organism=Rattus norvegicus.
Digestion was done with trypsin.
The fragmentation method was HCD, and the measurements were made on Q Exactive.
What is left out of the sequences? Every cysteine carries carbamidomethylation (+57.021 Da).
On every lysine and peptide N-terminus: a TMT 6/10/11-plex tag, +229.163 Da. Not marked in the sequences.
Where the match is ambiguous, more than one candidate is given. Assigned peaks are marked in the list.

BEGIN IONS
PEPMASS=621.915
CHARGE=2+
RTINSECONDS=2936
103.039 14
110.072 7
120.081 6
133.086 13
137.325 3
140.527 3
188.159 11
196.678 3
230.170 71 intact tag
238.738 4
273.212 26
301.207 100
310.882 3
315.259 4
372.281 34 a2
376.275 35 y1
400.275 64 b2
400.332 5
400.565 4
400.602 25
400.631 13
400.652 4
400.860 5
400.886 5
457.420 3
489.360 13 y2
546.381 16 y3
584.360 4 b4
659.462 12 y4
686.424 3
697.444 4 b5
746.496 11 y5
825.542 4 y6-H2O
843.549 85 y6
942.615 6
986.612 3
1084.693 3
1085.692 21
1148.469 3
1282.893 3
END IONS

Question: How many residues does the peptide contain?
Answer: It contains 8 residues.

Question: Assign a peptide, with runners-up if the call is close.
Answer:
1. GIPSLGIK (confidence 99%)

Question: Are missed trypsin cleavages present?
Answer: No.